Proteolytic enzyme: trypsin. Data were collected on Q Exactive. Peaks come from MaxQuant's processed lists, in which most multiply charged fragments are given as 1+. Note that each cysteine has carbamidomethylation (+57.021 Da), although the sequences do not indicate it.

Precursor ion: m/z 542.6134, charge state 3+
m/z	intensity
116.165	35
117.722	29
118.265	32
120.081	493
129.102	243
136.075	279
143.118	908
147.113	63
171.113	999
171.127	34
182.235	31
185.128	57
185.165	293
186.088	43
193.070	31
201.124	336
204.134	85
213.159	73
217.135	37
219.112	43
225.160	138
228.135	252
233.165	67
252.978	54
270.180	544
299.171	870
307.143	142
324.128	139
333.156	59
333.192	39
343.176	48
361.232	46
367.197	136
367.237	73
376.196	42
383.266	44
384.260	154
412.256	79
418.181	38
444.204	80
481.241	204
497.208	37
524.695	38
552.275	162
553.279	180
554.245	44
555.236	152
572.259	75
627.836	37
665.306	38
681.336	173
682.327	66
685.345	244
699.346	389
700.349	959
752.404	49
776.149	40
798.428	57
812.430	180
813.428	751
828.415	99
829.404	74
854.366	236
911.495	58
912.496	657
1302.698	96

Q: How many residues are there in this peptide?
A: The peptide is 13 residues long.

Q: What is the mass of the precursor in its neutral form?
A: 1624.818 Da. Working: subtract the proton mass 1.00728 from the m/z, then multiply by 3.

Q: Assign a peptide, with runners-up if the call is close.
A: ADHPFLFLIQHCK
Chance of being right: 0.99

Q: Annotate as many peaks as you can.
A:
120.081: Imm-F
685.345: y5
129.102: y1-H2O
681.336: b6
555.236: y4-NH3
307.143: y2
324.128: b3
828.415: b7
1302.698: y10
444.204: y3
572.259: y4
147.113: y1
798.428: y6
343.176: y5++